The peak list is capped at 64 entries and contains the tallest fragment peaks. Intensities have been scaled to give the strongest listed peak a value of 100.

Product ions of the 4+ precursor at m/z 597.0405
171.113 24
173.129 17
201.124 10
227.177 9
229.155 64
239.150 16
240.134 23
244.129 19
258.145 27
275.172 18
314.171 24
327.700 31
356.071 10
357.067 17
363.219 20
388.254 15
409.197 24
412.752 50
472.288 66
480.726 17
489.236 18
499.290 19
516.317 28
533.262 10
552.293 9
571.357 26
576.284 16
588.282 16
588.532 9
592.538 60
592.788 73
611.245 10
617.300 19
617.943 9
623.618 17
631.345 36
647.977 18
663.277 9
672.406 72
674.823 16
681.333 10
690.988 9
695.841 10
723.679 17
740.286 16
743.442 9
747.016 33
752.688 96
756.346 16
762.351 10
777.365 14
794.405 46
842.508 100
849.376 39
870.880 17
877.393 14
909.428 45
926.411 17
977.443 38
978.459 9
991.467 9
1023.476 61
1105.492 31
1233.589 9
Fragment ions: 275.172 (y(2)) | 388.254 (y(3)) | 516.317 (y(4)) | 631.345 (y(5)) | 794.405 (y(6)) | 909.428 (y(7)) | 1023.476 (y(8)) | 576.284 (y(9)^2) | 723.679 (y(17)^3) | 752.688 (y(18)^3) | 489.236 (b(8)^2) | 1233.589 (b(10)) | 617.300 (b(10)^2) | 681.333 (b(11)^2) | 877.393 (b(14)^2) | 623.618 (b(15)^3) | 258.145 (y(2)-NH3) | 499.290 (y(4)-NH3) | 777.365 (y(6)-NH3) | 695.841 (y(11)-NH3^2) | 480.726 (b(8)-NH3^2) | 926.411 (b(15)-NH3^2) | 592.538 (precursor-NH3^4) | 592.788 (precursor-NH3^4+i)
Candidates, best first:
1) KSVEDRFDQQKNDYDQLQK as its M+1 isotope (confidence 0.75)
2) KSVEDRFDQQKN(+0.98)DYDQLQK (confidence 0.05)

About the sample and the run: Sample source (organism): Homo sapiens. Cleavage enzyme: trypsin. Fragmentation: HCD.